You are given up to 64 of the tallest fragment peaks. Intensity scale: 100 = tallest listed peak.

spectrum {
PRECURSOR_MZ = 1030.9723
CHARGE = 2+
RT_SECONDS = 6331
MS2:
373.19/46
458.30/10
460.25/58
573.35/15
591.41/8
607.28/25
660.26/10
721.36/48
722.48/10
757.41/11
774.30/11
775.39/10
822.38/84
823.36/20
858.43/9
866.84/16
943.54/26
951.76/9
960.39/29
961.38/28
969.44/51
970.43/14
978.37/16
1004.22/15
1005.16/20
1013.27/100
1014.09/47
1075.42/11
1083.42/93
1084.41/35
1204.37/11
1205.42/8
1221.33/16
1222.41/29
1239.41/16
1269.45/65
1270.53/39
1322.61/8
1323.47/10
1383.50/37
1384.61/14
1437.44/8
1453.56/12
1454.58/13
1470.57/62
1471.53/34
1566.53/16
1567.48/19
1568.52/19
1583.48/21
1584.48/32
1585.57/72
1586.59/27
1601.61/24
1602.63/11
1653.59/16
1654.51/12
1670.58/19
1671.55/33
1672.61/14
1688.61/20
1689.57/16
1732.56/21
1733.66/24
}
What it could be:
1) GTGLFDSNWNFTNFSPEK, high, 99%
Mods: none
Share of listed intensity explained: 70%
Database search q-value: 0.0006
Peak assignments: y(3) = 373.19; b(5)-H2O = 458.30; y(4) = 460.25; b(6)-H2O = 573.35; y(5) = 607.28; b(7)-H2O = 660.26; y(6) = 721.36; y(6)+i = 722.48; b(8)-H2O = 774.30; y(7) = 822.38; y(7)+i = 823.36; y(14)(2+) = 866.84; b(9)-H2O = 960.39; y(8) = 969.44; y(8)+i = 970.43; b(9) = 978.37; b(10)-NH3 = 1075.42; y(9) = 1083.42; y(9)+i = 1084.41; b(11)-NH3 = 1222.41; b(11) = 1239.41; y(10) = 1269.45; y(10)+i = 1270.53; b(12)-H2O = 1322.61; b(12)-NH3 = 1323.47; y(11) = 1383.50; y(11)+i = 1384.61; y(12)-NH3 = 1453.56; b(13) = 1454.58; y(12) = 1470.57; y(12)+i = 1471.53; y(13) = 1585.57; y(13)+i = 1586.59; b(14) = 1601.61; b(14)+i = 1602.63; b(15)-H2O = 1670.58; b(15) = 1688.61; b(15)+i = 1689.57; y(14) = 1732.56; y(14)+i = 1733.66

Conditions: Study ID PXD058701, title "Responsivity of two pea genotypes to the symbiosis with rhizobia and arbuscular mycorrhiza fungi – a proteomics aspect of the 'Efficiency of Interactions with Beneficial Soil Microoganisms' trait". Sample species: Lathyrus oleraceus. Sample conditions: strain: k-3358 (low responsive); material: root; treatment: Rhizobium leguminosarum bv. viciae RCAM 1026 + arbuscular mycorrhizal fungi; time: 4 weeks growth; medium: non-sterile soil. The digest was prepared with trypsin. Setup: LTQ Orbitrap, CID. Fragment m/z values are accurate only to about 0.5.